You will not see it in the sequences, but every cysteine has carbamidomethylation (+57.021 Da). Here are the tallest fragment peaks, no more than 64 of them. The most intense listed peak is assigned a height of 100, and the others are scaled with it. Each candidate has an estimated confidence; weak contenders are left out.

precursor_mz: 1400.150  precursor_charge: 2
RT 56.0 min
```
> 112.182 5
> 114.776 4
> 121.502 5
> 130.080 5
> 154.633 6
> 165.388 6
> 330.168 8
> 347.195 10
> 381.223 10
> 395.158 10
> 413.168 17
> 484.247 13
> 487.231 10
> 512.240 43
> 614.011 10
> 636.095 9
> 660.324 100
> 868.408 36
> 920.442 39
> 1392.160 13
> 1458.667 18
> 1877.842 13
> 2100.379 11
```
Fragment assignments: 347.195 -> y3 +EAK, 660.324 -> y6 +PSE, 920.442 -> y8 +PY, 1458.667 -> y13, 413.168 -> b4, 512.240 -> b5 +V, 868.408 -> b8 +LNE, 330.168 -> y3-NH3, 395.158 -> b4-H2O, 484.247 -> a5
Rank 1: (-17.03)-QATEVLNEYFYSHLSNPYPSEEAK - 90%
Calculated monoisotopic mass: 2798.2712 Da | Backbone bonds with an ion: 7 of 23 | Source protein: Pre-B-cell leukemia transcription factor 2 (PBX2, P40425) | Protein's organism: Homo sapiens

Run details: Sample: Homo sapiens. Proteolytic enzyme: trypsin. Fragment ions were generated by HCD.